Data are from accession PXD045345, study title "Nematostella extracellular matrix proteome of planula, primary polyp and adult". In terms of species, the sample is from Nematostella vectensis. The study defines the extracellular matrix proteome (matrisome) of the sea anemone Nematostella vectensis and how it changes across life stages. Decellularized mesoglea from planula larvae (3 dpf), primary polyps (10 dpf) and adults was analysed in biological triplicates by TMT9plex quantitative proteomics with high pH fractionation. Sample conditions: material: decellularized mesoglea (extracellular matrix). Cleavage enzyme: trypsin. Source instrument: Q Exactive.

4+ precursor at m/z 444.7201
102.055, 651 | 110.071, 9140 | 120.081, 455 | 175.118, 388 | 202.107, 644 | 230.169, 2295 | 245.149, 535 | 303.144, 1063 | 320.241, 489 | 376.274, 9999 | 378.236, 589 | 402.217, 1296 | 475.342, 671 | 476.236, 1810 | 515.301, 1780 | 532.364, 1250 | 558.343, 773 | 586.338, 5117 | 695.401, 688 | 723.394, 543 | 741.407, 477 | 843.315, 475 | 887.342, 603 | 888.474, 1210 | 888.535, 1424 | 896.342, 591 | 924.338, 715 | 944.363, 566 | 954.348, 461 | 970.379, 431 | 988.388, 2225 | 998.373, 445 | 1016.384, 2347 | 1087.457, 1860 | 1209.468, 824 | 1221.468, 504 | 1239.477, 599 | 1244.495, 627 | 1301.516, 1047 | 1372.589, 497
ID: [+229.1629]-MDSTANEVEGVK[+229.1629] with a calcium ion in place of two protons (+37.947 Da) (unlocalised)
How sure: weak
Fragment ions: Imm-E = 102.055 | whole tag = 230.169 | y1+ = 376.274 | y2+ = 475.342 | b2+ = 476.236 | y3+ = 532.364 | a7+ = 988.388 | b7-H2O+ = 998.373 | b7+ = 1016.384 | b9+ = 1244.495 | b10+ = 1301.516